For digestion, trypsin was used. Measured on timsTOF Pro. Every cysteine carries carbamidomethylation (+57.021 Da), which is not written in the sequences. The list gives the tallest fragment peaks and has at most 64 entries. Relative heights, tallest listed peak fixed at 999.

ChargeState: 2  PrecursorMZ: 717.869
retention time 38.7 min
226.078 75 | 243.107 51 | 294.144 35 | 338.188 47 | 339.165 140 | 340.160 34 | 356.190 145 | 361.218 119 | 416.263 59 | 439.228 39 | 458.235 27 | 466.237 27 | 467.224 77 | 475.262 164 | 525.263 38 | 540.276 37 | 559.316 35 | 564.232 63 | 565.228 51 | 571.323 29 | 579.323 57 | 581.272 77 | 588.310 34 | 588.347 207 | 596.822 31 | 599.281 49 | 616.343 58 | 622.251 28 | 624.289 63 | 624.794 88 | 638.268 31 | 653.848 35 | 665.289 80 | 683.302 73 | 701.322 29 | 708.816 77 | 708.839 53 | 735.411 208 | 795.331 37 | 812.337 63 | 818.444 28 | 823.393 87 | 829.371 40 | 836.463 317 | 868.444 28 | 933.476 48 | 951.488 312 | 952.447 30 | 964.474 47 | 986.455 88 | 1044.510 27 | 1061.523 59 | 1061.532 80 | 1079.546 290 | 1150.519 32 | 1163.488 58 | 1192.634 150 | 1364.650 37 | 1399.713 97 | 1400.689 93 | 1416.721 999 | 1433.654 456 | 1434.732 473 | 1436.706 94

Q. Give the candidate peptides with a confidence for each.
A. QNLQDTFLNSVR 99%

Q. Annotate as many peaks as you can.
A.
226.08  b2-NH3
243.11  b2
338.19  b3-H2O
339.17  b3-NH3
356.19  b3
361.22  y3
458.24  y4-NH3
466.24  b4-H2O
467.22  b4-NH3
475.26  y4
540.28  y9^2
571.32  y5-NH3
581.27  b5-H2O
588.31  y10-NH3^2
588.35  y5
596.82  y10^2
599.28  b5
653.85  y11^2
683.30  b6-NH3
735.41  y6
818.44  y7-H2O
829.37  b7-H2O
836.46  y7
933.48  y8-H2O
951.49  y8
1061.53  y9-H2O
1079.55  y9
1192.63  y10
1434.73  parent
Likely interfering peptide: WPYYDEYGALR, 2+, precursor 716.83. Ions: y4 416.26, y5 579.32, y7 823.39, y8 986.46